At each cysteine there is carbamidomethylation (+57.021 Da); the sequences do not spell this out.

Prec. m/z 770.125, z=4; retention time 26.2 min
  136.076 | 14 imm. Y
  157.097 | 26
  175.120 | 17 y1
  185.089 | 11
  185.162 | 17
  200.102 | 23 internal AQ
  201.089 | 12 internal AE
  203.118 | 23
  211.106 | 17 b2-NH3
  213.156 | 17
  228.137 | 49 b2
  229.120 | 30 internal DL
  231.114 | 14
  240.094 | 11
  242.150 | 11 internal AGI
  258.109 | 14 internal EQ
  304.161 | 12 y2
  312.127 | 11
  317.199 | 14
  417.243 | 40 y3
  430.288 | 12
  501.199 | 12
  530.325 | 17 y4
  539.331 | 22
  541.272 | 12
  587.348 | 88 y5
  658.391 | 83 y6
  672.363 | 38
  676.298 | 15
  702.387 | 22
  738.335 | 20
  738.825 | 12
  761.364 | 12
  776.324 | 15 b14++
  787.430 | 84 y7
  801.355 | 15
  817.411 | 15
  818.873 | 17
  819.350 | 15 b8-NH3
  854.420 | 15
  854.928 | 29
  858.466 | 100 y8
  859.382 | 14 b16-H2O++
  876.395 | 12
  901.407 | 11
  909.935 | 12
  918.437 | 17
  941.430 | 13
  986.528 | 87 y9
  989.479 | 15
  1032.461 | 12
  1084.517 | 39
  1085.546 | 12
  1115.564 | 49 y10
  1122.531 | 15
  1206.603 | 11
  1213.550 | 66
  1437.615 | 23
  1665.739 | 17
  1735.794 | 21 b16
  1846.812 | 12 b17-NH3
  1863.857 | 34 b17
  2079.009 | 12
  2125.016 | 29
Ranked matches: {"VQSASEYASQNRDDLAQVEQAEAGIIER": "almost certain"}
Modified residues: none
Molecular formula: C127H205N39O50
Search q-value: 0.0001
Neutral mass: 3076.471 Da
Residues whose order the peaks leave open: V1-Q2, S3-D14, L15-A16

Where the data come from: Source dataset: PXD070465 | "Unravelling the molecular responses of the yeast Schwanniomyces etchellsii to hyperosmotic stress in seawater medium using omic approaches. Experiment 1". Sample conditions: organism: Schwanniomyces etchellsii; strain: CECT 11406; material: yeast cells. Protease: trypsin. Data acquired on TripleTOF 6600+.